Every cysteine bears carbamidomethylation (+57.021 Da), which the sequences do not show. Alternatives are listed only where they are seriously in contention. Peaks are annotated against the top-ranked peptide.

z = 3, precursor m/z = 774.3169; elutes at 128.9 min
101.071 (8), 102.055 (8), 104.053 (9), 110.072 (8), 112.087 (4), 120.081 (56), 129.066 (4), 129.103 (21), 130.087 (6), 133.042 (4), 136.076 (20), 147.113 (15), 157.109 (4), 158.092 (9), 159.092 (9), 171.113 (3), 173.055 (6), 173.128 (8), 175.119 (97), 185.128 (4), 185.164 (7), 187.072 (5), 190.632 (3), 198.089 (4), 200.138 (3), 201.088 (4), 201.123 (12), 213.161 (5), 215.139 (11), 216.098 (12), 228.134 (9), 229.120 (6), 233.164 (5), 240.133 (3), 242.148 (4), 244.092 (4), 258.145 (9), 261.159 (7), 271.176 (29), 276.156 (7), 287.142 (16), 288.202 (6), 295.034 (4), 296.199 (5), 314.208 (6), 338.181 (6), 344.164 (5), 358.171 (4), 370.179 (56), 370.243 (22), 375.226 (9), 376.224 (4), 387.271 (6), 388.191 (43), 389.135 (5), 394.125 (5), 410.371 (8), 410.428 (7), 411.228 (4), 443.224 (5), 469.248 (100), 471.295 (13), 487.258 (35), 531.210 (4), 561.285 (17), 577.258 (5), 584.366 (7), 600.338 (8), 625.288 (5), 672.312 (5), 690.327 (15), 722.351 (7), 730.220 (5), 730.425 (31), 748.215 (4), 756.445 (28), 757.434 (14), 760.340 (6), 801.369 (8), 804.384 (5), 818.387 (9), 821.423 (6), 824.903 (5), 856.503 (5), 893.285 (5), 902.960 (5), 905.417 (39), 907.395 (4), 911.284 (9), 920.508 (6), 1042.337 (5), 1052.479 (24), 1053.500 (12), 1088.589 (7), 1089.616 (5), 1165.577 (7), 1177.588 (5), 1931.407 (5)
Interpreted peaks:
| m/z | ion |
|---|---|
| 147.113 | y1 +K |
| 276.156 | y2 +E |
| 375.226 | y3 +V |
| 561.285 | y5 +GE |
| 690.327 | y6 +E |
| 818.387 | y7 +Q |
| 905.417 | y8 +S |
| 1052.479 | y9 +F |
| 1165.577 | y10 +L |
| 173.055 | b2 +DG |
| 389.135 | b4 +DT |
| 748.215 | b7 +EDD |
| 911.284 | b8 +Y |
| 1042.337 | b9 +M |
| 129.103 | y1-H2O |
| 130.087 | y1-NH3 |
| 258.145 | y2-H2O |
| 672.312 | y6-H2O |
| 801.369 | y7-NH3 |
| 730.220 | b7-H2O |
| 893.285 | b8-H2O |
| 394.125 | internal-DDY |
| 101.071 | imm(Q) |
| 102.055 | imm(E) |
| 104.053 | imm(M) |
| 120.081 | imm(F) |
| 136.076 | imm(Y) |
Ranking:
* DGDTEDDYMNLFSQEGEVEK | almost certain
Monoisotopic mass: 2319.9325 Da | Mass error: -1.6 ppm | Matched intensity: 29% | Bonds covered: 14 of 19 | Neutral mass: 2319.929 Da | Order not fixed by the main ion series: D1-G2, D3-T4, E5-D7, G16-E17

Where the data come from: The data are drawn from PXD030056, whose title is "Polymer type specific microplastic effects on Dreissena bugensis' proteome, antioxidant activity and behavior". Organism(s): Dreissena rostriformis bugensis. Experimental condition: material: digestive gland. Proteins were subjected to digestion with trypsin. The instrument used was Q Exactive HF-X.